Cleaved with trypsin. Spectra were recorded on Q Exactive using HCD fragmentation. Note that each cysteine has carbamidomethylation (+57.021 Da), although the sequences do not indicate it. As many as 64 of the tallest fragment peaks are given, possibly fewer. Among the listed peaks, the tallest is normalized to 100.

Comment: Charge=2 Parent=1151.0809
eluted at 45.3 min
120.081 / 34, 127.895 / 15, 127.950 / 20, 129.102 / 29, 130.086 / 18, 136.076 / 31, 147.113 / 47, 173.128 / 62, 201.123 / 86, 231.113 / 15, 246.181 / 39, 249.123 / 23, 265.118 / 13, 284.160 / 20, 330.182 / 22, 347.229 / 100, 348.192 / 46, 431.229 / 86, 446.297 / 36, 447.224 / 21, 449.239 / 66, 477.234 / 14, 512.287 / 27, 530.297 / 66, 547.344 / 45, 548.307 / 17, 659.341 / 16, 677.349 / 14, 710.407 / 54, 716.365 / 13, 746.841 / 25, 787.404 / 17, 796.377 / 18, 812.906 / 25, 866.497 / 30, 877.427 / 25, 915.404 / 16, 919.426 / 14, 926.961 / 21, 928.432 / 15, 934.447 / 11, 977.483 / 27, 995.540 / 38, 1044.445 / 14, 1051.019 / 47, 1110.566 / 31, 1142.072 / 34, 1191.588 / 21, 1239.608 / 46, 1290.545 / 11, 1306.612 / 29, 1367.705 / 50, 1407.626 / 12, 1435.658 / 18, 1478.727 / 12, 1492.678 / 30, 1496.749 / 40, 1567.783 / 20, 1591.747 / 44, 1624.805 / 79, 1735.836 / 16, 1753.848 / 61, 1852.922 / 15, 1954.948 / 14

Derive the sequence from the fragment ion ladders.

The precursor has m/z 1151.0809 and charge 2+, which gives a neutral mass of 2300.147 Da.

y series, C-terminal residue first, counted from water plus a proton (19.018):
y1 147.113: +128.095 = K
y2 246.181: +99.068 = V
y3 347.229: +101.048 = T
y4 446.297: +99.068 = V
y5 547.344: +101.047 = T
y6 710.407: +163.063 = Y
y ion 866.497: +156.090 = possibly R, or G + V (order not shown)
y ion 995.540: +129.043 = E
y ion 1110.566: +115.026 = D
y ion 1239.608: +129.042 = E
y ion 1367.705: +128.097 = K
y ion 1496.749: +129.044 = E
y ion 1567.783: +71.034 = A
y ion 1624.805: +57.022 = G
y ion 1753.848: +129.043 = E
y ion 1852.922: +99.074 = V
Taking the last y ion from MH+ leaves 448.23 = a gap that this step does not resolve

The b ladder begins at 1.007 (a proton) and is read from the N-terminus:
b2 201.123: +200.116 = possibly L/I + S, or T + V (order not shown)
b3 348.192: +147.069 = F
b4 449.239: +101.047 = T
b5 548.307: +99.068 = V
b6 677.349: +129.042 = E
b ion 934.447: +257.098 = possibly A + W, or C(+57.02) + P, or E + Q (order not shown)
b ion 1191.588: +257.141 = possibly E + K, or R + T (order not shown)
b ion 1306.612: +115.024 = D
b ion 1435.658: +129.046 = E
b ion 1492.678: +57.020 = G
b ion 1591.747: +99.069 = V

The steps fix [200.116]FTVEGAEKEDEGVYTVTVK, where a mass stands for residues that they leave open.

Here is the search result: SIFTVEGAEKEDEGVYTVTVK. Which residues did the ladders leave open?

- SI: calculated 200.116, observed 200.116
Calculated mass 2300.142 Da; observed 2300.147 Da.

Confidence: 0.99
Assigned peaks: y3 (347.229); b4-H2O (431.229); b2 (201.123); y15 (1624.805); b5-H2O (530.297); b4 (449.239); a2 (173.128); y16 (1753.848); y6 (710.407); y12 (1367.705); y19(2+) (1051.019); y1 (147.113); y11 (1239.608); b3 (348.192); y5 (547.344); b15 (1591.747); y13 (1496.749); y2 (246.181); y9 (995.540); y4 (446.297); F immonium (120.081); parent-H2O(2+) (1142.072); Y immonium (136.076); y10 (1110.566); b14 (1492.678); y8 (866.497); y1-H2O (129.102); b12 (1306.612); y18(2+) (977.483); b14(2+) (746.841); y15(2+) (812.906); y16(2+) (877.427); internal FT (249.123); b3-H2O (330.182); b11 (1191.588); y17(2+) (926.961); y14 (1567.783); y1-NH3 (130.086); b15(2+) (796.377); b13 (1435.658); b8-H2O (787.404); b5 (548.307); y16-H2O (1735.836); b6-H2O (659.341); y17 (1852.922); b17(2+) (928.432); internal FT-H2O (231.113); b6 (677.349); internal FTVE (477.234); b17-H2O(2+) (919.426); internal YT (265.118); b7-H2O (716.365); y13-H2O (1478.727); b9 (934.447)